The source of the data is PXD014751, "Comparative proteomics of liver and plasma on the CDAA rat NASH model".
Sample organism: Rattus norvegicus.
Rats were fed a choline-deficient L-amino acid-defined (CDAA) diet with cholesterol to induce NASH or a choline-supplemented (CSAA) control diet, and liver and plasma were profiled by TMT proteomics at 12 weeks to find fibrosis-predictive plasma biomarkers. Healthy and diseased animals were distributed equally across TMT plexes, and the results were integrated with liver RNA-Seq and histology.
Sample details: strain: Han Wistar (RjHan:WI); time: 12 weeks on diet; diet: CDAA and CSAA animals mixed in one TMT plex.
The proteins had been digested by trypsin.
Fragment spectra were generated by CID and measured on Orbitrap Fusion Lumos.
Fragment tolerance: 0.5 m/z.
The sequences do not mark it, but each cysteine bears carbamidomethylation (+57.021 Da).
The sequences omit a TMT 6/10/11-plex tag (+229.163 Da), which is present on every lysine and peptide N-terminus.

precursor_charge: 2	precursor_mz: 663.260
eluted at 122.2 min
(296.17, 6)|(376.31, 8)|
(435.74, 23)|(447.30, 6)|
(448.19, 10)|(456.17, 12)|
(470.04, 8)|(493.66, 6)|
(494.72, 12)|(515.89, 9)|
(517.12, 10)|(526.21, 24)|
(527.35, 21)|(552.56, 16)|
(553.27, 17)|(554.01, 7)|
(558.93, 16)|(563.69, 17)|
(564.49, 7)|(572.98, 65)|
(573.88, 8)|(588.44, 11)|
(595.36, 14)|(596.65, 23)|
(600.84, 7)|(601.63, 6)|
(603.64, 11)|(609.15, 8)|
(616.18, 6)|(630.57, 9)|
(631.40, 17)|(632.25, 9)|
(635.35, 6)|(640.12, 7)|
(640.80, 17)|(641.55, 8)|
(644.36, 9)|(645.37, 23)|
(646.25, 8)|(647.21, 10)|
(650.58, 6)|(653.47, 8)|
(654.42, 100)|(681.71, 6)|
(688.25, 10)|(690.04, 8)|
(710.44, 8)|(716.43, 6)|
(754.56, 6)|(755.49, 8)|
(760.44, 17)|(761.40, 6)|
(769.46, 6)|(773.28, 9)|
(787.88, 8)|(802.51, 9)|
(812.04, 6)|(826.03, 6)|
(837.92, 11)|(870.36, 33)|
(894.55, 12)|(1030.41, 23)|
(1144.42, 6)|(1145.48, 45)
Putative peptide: AFM[Oxidation]DCCNY
Posterior probability: 99%
Mods: oxidation on M3 | Chemical formula: C52[13C]4H81N12[15N]O18S3 | Backbone bonds with an ion: 6 of 7 | Source protein: Complement C3 (C3, P01026) | Organism: Rattus norvegicus | Neutral mass: 1324.505 Da | Peptide ends: one end was not made by the enzyme
What each peak is:
(296.17, 6) = y2|(376.31, 8) = unknown|
(435.74, 23) = unknown|(447.30, 6) = unknown|
(448.19, 10) = b2|(456.17, 12) = y3|
(470.04, 8) = unknown|(493.66, 6) = unknown|
(494.72, 12) = unknown|(515.89, 9) = unknown|
(517.12, 10) = unknown|(526.21, 24) = unknown|
(527.35, 21) = unknown|(552.56, 16) = unknown|
(553.27, 17) = unknown|(554.01, 7) = unknown|
(558.93, 16) = unknown|(563.69, 17) = unknown|
(564.49, 7) = unknown|(572.98, 65) = unknown|
(573.88, 8) = unknown|(588.44, 11) = unknown|
(595.36, 14) = b3|(596.65, 23) = unknown|
(600.84, 7) = unknown|(601.63, 6) = unknown|
(603.64, 11) = unknown|(609.15, 8) = unknown|
(616.18, 6) = y4|(630.57, 9) = unknown|
(631.40, 17) = unknown|(632.25, 9) = unknown|
(635.35, 6) = unknown|(640.12, 7) = unknown|
(640.80, 17) = unknown|(641.55, 8) = unknown|
(644.36, 9) = unknown|(645.37, 23) = unknown|
(646.25, 8) = unknown|(647.21, 10) = unknown|
(650.58, 6) = unknown|(653.47, 8) = unknown|
(654.42, 100) = precursor-H2O 2+|(681.71, 6) = unknown|
(688.25, 10) = unknown|(690.04, 8) = unknown|
(710.44, 8) = b4|(716.43, 6) = unknown|
(754.56, 6) = unknown|(755.49, 8) = unknown|
(760.44, 17) = unknown|(761.40, 6) = unknown|
(769.46, 6) = unknown|(773.28, 9) = unknown|
(787.88, 8) = unknown|(802.51, 9) = unknown|
(812.04, 6) = unknown|(826.03, 6) = unknown|
(837.92, 11) = unknown|(870.36, 33) = b5|
(894.55, 12) = unknown|(1030.41, 23) = b6|
(1144.42, 6) = b7|(1145.48, 45) = unknown